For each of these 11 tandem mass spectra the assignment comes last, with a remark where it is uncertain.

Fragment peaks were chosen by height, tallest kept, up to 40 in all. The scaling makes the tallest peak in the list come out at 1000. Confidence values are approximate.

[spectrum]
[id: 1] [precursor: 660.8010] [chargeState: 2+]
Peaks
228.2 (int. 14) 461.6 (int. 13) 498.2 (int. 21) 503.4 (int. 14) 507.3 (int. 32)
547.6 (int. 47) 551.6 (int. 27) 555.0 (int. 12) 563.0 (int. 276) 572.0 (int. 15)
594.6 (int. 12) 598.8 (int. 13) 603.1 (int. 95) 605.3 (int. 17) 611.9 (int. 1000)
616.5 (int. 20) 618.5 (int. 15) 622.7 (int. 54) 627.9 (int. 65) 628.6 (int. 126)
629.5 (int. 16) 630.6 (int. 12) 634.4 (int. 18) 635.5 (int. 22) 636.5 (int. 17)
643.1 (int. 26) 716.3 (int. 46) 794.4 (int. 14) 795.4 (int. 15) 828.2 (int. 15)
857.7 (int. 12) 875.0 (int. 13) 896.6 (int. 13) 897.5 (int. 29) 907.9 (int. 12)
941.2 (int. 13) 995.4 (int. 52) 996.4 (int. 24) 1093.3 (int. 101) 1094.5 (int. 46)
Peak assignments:
y6: 716.3
y9: 1093.3
y9-98: 995.4
y9-98^2+: 498.2
b5-98: 507.3
b8-98: 794.4
precursor-98^2+: 611.9
Assignment: KVPS(ph)LSSLSS(ph)R
Est. probability: 45%
Close rivals: KVPS(ph)LSSLS(ph)SR (45%)

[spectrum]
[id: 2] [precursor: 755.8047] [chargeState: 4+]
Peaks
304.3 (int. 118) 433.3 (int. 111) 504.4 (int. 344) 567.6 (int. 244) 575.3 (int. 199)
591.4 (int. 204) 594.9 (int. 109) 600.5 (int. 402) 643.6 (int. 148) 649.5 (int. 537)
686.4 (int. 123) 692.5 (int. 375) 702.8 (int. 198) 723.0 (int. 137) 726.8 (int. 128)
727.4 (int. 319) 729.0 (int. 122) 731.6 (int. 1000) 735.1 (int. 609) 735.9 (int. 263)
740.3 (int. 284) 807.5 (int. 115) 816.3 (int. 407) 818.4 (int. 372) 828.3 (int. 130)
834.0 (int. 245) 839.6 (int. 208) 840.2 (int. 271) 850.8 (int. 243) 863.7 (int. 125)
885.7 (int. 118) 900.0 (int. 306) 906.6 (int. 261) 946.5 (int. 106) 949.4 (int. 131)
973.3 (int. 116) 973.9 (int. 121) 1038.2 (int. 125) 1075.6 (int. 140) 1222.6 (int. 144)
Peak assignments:
y2: 304.3
y3: 433.3
y4: 504.4
y5: 575.3
y7: 818.4
y8: 946.5
y9: 1075.6
y10: 1222.6
b15^2+: 900.0
b15^3+: 600.5
b16^2+: 973.3
b16^3+: 649.5
b17^2+: 1038.2
b17^3+: 692.5
b18^3+: 735.1
b20^3+: 816.3
b22^3+: 863.7
b23^3+: 906.6
b24^3+: 949.4
b12-18^2+: 727.4
b14^3+ or b15-98^3+: 567.6
y6-17 or b17-18^3+: 686.4
precursor-98^4+: 731.6
Assignment: HSEENQS(ph)PHHHANNVM(ox)EQDQAAEER
Est. probability: 65%
Close rivals: HS(ph)EENQSPHHHANNVM(ox)EQDQAAEER (25%)

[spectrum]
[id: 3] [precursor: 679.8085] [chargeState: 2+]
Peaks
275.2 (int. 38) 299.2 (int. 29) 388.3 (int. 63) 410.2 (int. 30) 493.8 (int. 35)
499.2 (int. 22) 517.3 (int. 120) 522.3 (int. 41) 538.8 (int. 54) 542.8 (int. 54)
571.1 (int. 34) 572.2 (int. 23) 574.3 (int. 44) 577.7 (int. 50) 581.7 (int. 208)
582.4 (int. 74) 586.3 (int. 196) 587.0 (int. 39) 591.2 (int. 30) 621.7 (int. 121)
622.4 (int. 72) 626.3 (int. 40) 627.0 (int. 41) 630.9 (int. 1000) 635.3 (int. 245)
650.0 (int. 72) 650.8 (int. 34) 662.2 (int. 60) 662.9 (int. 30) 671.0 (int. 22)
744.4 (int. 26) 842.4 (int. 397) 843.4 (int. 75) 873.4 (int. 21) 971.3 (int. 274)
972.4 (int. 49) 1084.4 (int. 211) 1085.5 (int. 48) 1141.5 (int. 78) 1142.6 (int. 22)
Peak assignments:
y3: 275.2
y4: 388.3
y5: 517.3
b7: 842.4
b8: 971.3
b9: 1084.4
b10: 1141.5
b11^2+: 635.3
y5-18: 499.2
b5-98: 574.3
b7-98: 744.4
b8-98: 873.4
b9-98^2+: 493.8
b10-98^2+: 522.3
b11-98^2+: 586.3
precursor-98^2+: 630.9
precursor-18^2+: 671.0
b7 13C: 843.4
b8 13C: 972.4
b9 13C: 1085.5
b10 13C: 1142.6
Assignment: RYS(ph)NAGIELGQA
Est. probability: 99%

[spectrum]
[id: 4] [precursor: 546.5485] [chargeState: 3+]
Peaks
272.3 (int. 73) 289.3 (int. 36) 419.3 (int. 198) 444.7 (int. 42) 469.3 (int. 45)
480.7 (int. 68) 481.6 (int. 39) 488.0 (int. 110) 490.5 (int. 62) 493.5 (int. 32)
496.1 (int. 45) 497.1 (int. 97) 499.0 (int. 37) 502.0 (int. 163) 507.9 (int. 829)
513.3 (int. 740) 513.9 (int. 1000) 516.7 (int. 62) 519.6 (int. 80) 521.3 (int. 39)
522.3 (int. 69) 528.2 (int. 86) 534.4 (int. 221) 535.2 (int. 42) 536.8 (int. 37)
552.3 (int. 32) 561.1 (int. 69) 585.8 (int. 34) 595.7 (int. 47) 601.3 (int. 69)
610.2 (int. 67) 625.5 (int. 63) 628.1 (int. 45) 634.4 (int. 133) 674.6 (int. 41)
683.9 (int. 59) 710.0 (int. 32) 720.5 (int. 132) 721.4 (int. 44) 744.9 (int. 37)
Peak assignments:
y2: 272.3
y3: 419.3
y4: 490.5
y6: 634.4
y10^2+: 519.6
y12^2+: 628.1
b4: 513.3
b10-98^2+: 497.1
precursor-98^3+: 513.9
Assignment: S(ph)SEESTSSESGAFPR
Est. probability: 45%
Close rivals: SS(ph)EESTSSESGAFPR (35%); SSEES(ph)TSSESGAFPR (10%)

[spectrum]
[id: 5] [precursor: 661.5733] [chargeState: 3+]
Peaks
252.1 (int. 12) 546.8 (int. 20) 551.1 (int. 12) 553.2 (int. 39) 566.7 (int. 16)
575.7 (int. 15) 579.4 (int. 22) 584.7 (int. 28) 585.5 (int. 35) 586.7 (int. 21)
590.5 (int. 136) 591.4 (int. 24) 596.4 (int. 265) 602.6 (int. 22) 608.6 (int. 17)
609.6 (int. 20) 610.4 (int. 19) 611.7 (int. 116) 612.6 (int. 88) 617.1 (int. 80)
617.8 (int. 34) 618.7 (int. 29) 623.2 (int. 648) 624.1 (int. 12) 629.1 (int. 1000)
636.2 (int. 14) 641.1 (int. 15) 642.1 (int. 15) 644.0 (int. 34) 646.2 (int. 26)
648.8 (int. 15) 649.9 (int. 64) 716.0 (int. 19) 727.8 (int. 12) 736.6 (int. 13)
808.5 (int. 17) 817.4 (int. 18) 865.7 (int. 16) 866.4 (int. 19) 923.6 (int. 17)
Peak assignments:
b4: 553.2
b16-98^3+: 585.5
precursor-98^3+: 629.1
Assignment: HNWDLSSHDGSSS(ph)GS(ph)HL
Est. probability: 10%
Close rivals: HNWDLSS(ph)HDGS(ph)SSGSHL (10%); HNWDLSS(ph)HDGSSS(ph)GSHL (10%); HNWDLS(ph)SHDGS(ph)SSGSHL (5%)

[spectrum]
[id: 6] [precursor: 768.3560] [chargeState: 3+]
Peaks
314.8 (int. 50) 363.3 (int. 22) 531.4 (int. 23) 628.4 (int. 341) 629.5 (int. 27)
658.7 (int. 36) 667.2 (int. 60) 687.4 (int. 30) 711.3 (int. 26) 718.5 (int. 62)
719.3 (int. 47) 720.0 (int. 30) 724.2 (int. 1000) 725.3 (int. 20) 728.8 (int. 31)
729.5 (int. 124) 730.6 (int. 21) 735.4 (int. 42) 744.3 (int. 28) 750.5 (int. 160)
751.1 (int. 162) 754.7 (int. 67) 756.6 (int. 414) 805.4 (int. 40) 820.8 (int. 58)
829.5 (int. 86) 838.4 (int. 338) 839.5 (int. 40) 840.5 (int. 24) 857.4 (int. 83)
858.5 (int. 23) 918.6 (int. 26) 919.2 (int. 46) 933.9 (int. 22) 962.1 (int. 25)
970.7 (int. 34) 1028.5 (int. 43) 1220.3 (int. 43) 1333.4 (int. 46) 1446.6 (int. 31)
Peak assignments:
y3: 363.3
y5: 531.4
y6: 628.4
y6^2+: 314.8
y7: 729.5
y8: 857.4
y9: 970.7
b11: 1220.3
b12: 1333.4
b13: 1446.6
b13^2+: 724.2
b15^2+: 838.4
y7-18: 711.3
y15-18^2+: 805.4
y17-18^2+: 918.6
b15-18^2+: 829.5
y6 13C: 629.5
y7 13C: 730.6
y8 13C: 858.5
Assignment: QPGS(ph)PETNVDDLLQTPPATSR
Est. probability: 45%
Close rivals: QPGSPET(ph)NVDDLLQTPPATSR (45%)

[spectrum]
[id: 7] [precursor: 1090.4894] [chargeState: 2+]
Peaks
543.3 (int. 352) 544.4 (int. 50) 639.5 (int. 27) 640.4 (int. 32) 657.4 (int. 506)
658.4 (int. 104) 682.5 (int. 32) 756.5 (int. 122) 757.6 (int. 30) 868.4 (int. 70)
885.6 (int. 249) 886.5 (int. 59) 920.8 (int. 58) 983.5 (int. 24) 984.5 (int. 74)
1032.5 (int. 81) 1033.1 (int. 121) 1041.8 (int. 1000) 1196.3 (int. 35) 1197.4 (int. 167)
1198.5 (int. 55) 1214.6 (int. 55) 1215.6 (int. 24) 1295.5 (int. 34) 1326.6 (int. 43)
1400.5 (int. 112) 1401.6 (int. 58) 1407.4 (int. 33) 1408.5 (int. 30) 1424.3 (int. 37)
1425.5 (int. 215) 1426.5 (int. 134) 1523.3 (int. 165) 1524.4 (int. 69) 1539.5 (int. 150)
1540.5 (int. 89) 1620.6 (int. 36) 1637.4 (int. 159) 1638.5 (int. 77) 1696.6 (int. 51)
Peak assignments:
y5: 543.3
y6: 657.4
y7: 756.5
y8: 885.6
y9: 984.5
y11: 1214.6
y13: 1400.5
y15: 1696.6
b10: 1196.3
b11: 1295.5
b14: 1637.4
y6-18: 639.5
y6-17: 640.4
y17-98^2+: 920.8
b6-98: 682.5
b8-98: 868.4
b9-98: 983.5
b11-98: 1197.4
b12-17: 1407.4
b13-98: 1425.5
b14-98: 1539.5
b14-17: 1620.6
precursor-98^2+: 1041.8
y5 13C: 544.4
y6 13C: 658.4
y7 13C: 757.6
y8 13C: 886.5
b11-98 13C: 1198.5
y11 13C: 1215.6
y13 13C: 1401.6
b12-17 13C: 1408.5
b13-98 13C: 1426.5
b14-98 13C: 1540.5
b14 13C: 1638.5
Assignment: LEQLS(ph)EGEDDVEVNPGLTR
Est. probability: 99%

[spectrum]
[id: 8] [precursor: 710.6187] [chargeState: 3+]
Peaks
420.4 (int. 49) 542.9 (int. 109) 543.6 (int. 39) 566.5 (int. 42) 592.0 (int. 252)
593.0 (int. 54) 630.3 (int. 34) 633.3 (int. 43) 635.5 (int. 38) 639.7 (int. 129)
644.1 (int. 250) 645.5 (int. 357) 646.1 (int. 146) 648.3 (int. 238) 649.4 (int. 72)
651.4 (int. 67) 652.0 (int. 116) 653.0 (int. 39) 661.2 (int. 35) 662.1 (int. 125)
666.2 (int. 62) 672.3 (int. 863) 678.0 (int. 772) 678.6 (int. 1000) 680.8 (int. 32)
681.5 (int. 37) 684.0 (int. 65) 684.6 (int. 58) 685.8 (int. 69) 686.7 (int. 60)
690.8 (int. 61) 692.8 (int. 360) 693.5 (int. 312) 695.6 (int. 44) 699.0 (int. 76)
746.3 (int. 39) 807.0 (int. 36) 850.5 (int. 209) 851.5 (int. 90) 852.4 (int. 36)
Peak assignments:
y4: 420.4
y8: 850.5
y13^2+: 692.8
b6: 746.3
b6-98: 648.3
b11-98^2+: 592.0
b15-98^2+: 807.0
y13-98^2+ or y12^2+: 644.1
precursor-98^3+: 678.0
b6-98 13C: 649.4
y8 13C: 851.5
Assignment: YGDRSS(ph)PGGRS(ph)PGFETGSR
Est. probability: 75%
Close rivals: YGDRS(ph)SPGGRS(ph)PGFETGSR (10%)

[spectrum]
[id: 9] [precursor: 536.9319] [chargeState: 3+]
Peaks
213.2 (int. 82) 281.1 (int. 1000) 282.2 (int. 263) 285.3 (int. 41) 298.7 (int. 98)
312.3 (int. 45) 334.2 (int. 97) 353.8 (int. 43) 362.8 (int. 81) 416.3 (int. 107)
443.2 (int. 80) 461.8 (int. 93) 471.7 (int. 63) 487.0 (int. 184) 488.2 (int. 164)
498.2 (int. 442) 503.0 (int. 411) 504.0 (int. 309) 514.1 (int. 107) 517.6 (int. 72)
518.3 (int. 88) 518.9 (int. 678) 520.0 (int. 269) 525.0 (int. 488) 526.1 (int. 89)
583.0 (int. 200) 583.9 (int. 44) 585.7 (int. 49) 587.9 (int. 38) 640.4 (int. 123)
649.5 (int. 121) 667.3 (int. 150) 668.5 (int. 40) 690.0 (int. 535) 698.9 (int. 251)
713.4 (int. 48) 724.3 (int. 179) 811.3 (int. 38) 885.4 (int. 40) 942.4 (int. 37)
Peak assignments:
y5: 667.3
y5^2+: 334.2
y6: 724.3
y6^2+: 362.8
y11^2+: 649.5
y12^2+: 698.9
b2: 213.2
b3: 312.3
b8: 885.4
b9: 942.4
b9^2+: 471.7
y5-98^2+: 285.3
y11-18^2+: 640.4
y12-18^2+: 690.0
y5 13C: 668.5
Assignment: IVVMANQEGPTIT(ph)R
Est. probability: 55%
Close rivals: IVVMANQEGPT(ph)ITR (45%)

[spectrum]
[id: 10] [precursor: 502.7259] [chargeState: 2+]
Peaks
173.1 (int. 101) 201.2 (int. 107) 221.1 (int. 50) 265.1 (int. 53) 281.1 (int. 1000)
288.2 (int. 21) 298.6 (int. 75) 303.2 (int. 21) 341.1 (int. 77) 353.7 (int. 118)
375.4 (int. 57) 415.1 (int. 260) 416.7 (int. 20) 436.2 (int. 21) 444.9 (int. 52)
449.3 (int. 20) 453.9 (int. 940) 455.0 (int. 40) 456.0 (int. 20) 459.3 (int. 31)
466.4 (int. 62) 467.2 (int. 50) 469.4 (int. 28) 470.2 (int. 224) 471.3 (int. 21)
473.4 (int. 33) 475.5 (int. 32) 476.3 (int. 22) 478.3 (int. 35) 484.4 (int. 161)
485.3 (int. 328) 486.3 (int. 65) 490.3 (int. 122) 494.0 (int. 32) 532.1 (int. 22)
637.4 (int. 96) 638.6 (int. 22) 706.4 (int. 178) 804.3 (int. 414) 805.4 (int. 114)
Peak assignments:
y2: 288.2
y3: 375.4
y4: 490.3
y5: 637.4
y6: 804.3
y7^2+: 459.3
b2: 201.2
y6-98: 706.4
y6-98^2+: 353.7
b5-98: 532.1
a2: 173.1
precursor-98^2+: 453.9
y5 13C: 638.6
y6 13C: 805.4
Assignment: SLS(ph)FDSLR
Est. probability: 99%

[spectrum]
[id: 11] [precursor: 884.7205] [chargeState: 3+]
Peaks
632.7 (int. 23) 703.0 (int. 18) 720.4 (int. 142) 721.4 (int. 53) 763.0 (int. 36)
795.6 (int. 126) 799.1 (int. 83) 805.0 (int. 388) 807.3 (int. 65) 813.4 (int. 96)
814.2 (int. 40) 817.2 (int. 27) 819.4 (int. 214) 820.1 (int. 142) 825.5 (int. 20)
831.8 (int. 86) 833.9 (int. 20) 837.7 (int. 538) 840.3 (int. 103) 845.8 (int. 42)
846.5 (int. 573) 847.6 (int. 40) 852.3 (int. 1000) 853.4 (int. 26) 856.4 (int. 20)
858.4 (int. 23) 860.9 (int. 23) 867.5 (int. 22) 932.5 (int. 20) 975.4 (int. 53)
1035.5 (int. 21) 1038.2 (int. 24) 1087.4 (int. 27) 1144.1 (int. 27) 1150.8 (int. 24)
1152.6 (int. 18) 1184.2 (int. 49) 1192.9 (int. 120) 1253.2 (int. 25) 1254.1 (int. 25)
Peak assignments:
y6: 720.4
y7: 807.3
y9: 1035.5
y19^2+: 1087.4
y21^2+: 1192.9
y21^3+: 795.6
y19-98^2+: 1038.2
precursor-98^3+: 852.3
y6 13C: 721.4
Assignment: TS(ph)PNGS(ph)SENIEILDDLSPPHLEK
Est. probability: 45%
Close rivals: TS(ph)PNGSS(ph)ENIEILDDLSPPHLEK (30%); TS(ph)PNGSSENIEILDDLS(ph)PPHLEK (10%); T(ph)S(ph)PNGSSENIEILDDLSPPHLEK (5%)

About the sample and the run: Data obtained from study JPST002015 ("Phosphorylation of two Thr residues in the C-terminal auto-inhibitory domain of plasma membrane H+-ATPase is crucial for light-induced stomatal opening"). The sample was sourced from Arabidopsis thaliana. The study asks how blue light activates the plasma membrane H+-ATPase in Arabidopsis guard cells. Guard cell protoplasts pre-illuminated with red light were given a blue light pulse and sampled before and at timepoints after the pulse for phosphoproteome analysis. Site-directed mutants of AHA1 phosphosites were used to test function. Protease used: trypsin. The spectra were recorded on LTQ Orbitrap. Fragment m/z values are accurate only to about 0.5.